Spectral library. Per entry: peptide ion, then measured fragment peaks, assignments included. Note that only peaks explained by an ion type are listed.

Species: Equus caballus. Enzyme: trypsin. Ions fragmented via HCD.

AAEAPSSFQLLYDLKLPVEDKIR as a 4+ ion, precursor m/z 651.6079
143.0817 387 b2
157.0973 100 PS-28 internal
169.1337 97 PV-28 internal
173.0923 99 AE-28 internal
175.1192 132 y1
185.0923 74 PS internal
197.1287 76 PV internal
201.0872 163 AE internal
242.1867 94 LK internal
254.1137 97 b3-18
272.1243 355 b3
276.1343 81 FQ internal
279.0973 59 YD internal
343.1618 66 b4
392.1817 124 LYD internal
416.2985 191 y3
428.7487 99 y7^2
531.3275 80 y4
547.2507 110 PSSFQ internal
744.9262 63 y12^2
745.4291 89 y12^2 13C
759.4390 67 y6
801.4710 54 y13^2
839.4679 58 y7-17
856.4905 999 y7
969.5756 304 y8
1097.6719 108 y9
1210.7593 55 y10
1325.7817 56 y11
1488.8446 56 y12
Assignment confidence: 0.99

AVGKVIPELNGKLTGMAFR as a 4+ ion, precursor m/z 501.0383
143.1178 814 a2
171.1125 293 b2
175.1189 503 y1
186.1235 774 GK internal
199.1074 290 PE-28 internal
200.1392 590 a3
227.1022 451 PE internal
228.1343 156 b3
285.1915 297 VGK internal
340.1862 138 IPE internal
393.2233 248 y3
398.2774 142 GKVI internal
437.2877 148 b5-18
455.2968 289 b5
524.2629 128 y4
568.3817 330 b6
581.2861 559 y5
604.3347 137 y11^2
682.3318 999 y6
717.3826 395 y13^2
794.4798 183 b8
795.4163 987 y7
980.5339 235 y9
1094.5760 209 y10
Assignment confidence: 0.99